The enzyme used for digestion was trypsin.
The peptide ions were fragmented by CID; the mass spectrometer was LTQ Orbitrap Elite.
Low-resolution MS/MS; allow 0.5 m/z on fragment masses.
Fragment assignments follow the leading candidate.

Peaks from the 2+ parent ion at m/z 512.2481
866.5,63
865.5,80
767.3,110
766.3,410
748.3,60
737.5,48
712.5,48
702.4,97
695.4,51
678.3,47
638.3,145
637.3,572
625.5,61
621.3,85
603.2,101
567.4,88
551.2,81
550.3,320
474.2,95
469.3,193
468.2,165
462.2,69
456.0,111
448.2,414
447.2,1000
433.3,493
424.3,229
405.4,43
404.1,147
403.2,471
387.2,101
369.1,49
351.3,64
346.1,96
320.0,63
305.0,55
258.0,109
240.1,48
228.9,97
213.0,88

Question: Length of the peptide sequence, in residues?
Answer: Its length is 11 residues.

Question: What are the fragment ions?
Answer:
| m/z | ion |
|---|---|
| 346.1 | y4 |
| 403.2 | y5 |
| 550.3 | y6 |
| 637.3 | y7 |
| 766.3 | y8 |
| 865.5 | y9 |
| 433.3 | y9^2+ |
| 387.2 | b4 |
| 474.2 | b5 |
| 621.3 | b6 |
| 678.3 | b7 |
| 748.3 | y8-H2O |
| 424.3 | y9-H2O^2+ |
| 240.1 | b3-H2O |
| 369.1 | b4-H2O |
| 603.2 | b6-H2O |
| 404.1 | y5 M+1 |
| 551.2 | y6 M+1 |
| 638.3 | y7 M+1 |
| 767.3 | y8 M+1 |

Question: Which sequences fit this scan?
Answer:
1. SAVESFGGGGR	0.99

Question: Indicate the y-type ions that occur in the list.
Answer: y4, y5, y6, y7, y8 and y9.